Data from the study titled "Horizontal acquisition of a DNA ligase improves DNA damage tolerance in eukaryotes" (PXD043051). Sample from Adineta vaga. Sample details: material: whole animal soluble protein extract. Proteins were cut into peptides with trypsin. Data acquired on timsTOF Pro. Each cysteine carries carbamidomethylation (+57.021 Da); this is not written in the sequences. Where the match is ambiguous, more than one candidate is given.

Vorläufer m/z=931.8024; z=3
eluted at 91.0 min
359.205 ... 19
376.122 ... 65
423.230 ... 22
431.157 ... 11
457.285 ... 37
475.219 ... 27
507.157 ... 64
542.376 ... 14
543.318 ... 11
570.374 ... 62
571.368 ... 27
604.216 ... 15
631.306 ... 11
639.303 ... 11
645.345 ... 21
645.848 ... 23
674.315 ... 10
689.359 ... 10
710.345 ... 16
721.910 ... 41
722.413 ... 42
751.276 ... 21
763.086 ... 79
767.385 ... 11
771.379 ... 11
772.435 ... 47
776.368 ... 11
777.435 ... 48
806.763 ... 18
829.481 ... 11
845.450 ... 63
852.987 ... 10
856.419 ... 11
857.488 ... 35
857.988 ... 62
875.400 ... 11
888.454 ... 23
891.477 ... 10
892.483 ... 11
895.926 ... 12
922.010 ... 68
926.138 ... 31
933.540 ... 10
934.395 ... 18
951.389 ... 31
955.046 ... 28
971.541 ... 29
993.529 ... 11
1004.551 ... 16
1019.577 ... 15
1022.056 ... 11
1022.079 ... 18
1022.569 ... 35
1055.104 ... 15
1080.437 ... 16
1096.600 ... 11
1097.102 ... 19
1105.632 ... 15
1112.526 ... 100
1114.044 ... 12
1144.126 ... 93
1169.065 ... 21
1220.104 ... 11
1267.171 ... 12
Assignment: unknown